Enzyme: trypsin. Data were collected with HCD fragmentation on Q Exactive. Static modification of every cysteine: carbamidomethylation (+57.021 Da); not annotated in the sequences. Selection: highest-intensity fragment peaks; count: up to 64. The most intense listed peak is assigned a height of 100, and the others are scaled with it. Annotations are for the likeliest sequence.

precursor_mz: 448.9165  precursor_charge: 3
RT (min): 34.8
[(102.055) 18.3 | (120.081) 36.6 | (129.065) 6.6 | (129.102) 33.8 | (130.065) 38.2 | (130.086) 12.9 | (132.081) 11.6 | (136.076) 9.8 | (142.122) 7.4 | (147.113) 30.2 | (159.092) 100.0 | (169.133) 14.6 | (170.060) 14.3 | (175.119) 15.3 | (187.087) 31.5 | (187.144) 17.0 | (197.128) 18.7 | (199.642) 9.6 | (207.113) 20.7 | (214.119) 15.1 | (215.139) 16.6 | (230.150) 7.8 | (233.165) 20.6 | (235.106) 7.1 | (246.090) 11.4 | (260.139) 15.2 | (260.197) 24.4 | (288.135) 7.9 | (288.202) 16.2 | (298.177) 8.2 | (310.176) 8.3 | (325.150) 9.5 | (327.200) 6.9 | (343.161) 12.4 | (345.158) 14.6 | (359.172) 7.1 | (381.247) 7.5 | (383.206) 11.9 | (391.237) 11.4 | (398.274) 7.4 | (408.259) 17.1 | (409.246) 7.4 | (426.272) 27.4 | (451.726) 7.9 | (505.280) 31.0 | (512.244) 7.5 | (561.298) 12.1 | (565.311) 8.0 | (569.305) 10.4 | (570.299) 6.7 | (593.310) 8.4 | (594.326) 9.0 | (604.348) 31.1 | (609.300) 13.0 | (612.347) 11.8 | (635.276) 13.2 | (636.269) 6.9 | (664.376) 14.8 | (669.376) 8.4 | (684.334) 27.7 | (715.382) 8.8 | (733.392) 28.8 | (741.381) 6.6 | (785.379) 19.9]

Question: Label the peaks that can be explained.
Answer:
102.055  Imm-E
129.102  y1-H2O
130.086  y1-NH3
147.113  y1
159.092  Imm-W
230.150  b2
260.197  y2
298.177  internal TPV
310.176  b3-NH3
325.150  internal EVN-H2O
327.200  b3
343.161  internal EVN
345.158  internal VNM
359.172  internal NMI
383.206  internal PVW
391.237  y3
398.274  a4
408.259  b4-H2O
409.246  b4-NH3
426.272  b4
451.726  y7-NH3^2+
505.280  y4
604.348  y5
612.347  b5
715.382  y6-H2O
733.392  y6

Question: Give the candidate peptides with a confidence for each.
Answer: KTPVWEVNMIK
Estimated probability: 99%

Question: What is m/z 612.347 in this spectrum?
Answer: m/z 612.347 is identified as b5, representing the first 5 residues (KTPVW), charge 1+.